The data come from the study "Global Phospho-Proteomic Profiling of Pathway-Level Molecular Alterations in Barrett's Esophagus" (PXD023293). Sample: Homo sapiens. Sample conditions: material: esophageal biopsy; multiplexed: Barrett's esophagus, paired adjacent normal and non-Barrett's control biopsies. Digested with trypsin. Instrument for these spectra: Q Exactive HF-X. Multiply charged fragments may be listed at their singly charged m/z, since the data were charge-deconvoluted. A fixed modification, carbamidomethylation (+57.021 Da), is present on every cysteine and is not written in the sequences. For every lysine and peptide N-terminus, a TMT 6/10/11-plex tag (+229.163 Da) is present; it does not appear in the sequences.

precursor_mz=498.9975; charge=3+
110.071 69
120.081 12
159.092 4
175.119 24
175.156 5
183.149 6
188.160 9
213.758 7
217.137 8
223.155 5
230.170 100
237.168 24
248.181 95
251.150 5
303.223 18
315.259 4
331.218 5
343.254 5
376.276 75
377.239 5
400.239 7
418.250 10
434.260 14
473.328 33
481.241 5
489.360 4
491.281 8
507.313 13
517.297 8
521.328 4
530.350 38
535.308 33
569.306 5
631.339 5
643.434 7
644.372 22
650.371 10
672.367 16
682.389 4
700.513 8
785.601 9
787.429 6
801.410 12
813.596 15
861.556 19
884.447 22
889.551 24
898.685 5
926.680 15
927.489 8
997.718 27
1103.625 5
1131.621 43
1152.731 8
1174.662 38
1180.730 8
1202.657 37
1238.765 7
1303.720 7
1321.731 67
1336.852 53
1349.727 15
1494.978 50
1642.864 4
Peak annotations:
y1: 175.119
y5: 569.306
y6: 682.389
y8: 1152.731
b1: 343.254
b2: 700.513
b3: 813.596
b4: 926.680
b5: 997.718
y4-NH3: 481.241
a1: 315.259
a3: 785.601
a4: 898.685
precursor: 1494.978
cleaved tag: 230.170
Sequence: IKIIAPPER - 0.90
Error: +0.5 ppm; Share of listed intensity explained: 23%; Precursor neutral mass: 1493.971 Da; Order not shown by the fragments: P6-E8